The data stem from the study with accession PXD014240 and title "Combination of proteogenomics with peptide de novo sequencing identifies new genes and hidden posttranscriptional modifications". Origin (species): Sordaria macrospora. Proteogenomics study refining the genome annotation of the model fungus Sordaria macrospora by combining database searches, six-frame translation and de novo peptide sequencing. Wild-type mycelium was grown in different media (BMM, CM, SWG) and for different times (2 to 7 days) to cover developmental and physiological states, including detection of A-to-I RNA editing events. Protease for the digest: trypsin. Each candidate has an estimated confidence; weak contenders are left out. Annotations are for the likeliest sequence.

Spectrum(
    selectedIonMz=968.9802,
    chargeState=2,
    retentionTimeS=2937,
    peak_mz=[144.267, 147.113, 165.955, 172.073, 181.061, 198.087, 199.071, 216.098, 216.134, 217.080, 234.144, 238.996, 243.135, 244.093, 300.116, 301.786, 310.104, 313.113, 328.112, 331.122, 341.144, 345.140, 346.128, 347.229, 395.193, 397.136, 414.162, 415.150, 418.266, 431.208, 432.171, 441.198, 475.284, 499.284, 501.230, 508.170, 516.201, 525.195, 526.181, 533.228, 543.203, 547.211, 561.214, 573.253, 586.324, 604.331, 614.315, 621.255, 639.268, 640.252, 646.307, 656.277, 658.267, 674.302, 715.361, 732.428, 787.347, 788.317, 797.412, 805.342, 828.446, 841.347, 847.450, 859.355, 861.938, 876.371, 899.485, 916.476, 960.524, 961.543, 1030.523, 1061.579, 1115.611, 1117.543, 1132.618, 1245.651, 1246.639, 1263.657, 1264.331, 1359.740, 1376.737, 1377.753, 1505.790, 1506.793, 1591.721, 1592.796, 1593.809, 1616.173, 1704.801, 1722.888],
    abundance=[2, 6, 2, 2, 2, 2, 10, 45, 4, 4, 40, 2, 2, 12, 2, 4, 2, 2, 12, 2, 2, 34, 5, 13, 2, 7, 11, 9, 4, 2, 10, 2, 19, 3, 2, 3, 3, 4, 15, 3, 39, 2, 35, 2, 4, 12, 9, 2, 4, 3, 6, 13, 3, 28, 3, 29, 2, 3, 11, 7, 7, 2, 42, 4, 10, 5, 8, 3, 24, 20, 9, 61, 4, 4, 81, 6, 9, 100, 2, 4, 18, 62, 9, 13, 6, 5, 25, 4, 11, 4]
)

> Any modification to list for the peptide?
No, nothing to report.

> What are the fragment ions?
147.113 is y1 | 198.087 is b2-H2O | 199.071 is b2-NH3 | 216.098 is b2 | 216.134 is y2-H2O | 217.080 is int ES | 234.144 is y2 | 243.135 is int EI | 244.093 is int NE | 313.113 is int NES-H2O | 328.112 is b3-NH3 | 331.122 is int NES | 345.140 is b3 | 347.229 is y3 | 414.162 is b4-H2O | 415.150 is b4-NH3 | 418.266 is y4 | 432.171 is b4 | 475.284 is y5 | 543.203 is b5-H2O | 561.214 is b5 | 586.324 is y6-H2O | 604.331 is y6 | 646.307 is a6 | 656.277 is b6-H2O | 674.302 is b6 | 732.428 is y7 | 787.347 is b15-NH3²⁺ | 788.317 is b7-NH3 | 805.342 is b7 | 847.450 is y8 | 859.355 is b8-NH3 | 876.371 is b8 | 960.524 is y9 | 1061.579 is y10 | 1115.611 is y11-NH3 | 1132.618 is y11 | 1245.651 is y12-H2O | 1246.639 is y12-NH3 | 1263.657 is y12 | 1359.740 is y13-NH3 | 1376.737 is y13 | 1505.790 is y14 | 1506.793 is y14 iso1 | 1592.796 is y15

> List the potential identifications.
TNESEIMATIDKEGAISK
How sure: 99%
Alternative assignments: none in contention

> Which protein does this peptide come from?
ATP synthase subunit alpha (SMACR_05959, A0A8S8ZW40), residues 515 to 532.

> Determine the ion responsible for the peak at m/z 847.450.
m/z 847.450 represents y8, namely the last 8 residues (DKEGAISK), charge 1+.

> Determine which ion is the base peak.
You are looking at y12 at m/z 1263.657, which corresponds to the last 12 residues (MATIDKEGAISK), charge 1+.